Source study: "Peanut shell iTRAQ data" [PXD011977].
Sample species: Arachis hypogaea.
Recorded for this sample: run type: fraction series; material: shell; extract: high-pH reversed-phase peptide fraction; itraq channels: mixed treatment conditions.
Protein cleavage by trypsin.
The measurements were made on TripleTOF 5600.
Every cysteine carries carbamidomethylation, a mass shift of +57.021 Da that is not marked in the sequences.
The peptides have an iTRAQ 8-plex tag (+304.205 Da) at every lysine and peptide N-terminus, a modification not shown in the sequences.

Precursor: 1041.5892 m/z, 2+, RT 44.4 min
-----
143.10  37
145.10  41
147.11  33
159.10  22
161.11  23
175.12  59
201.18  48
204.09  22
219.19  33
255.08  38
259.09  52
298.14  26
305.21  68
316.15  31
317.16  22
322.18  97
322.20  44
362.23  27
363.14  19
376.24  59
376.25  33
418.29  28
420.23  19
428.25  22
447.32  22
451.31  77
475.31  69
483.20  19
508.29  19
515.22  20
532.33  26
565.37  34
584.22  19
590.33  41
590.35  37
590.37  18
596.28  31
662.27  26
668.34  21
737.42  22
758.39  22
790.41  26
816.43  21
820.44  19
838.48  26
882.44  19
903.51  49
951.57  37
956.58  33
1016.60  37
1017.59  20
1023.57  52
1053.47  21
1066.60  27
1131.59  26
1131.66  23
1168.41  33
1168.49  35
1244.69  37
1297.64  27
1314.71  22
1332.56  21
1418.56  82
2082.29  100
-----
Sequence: GLDAELLDLSWNK (confident)
Elemental formula: C80[13C]14H152N22[15N]2O28
Theoretical neutral mass: 2081.1618 Da
Error: +1.0 ppm
Bond coverage: 8 of 12
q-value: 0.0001
Stretches of unproven order: A4-L6, S10-W11, N12-K13
Fragment annotation: 305.21 = cleaved tag, 362.23 = b(1), 447.32 = a(2), 475.31 = b(2), 565.37 = y(2), 590.33 = y(7)++, 590.35 = b(3), 838.48 = y(4), 903.51 = b(6), 951.57 = y(5), 1016.60 = b(7), 1066.60 = y(6), 1244.69 = b(9)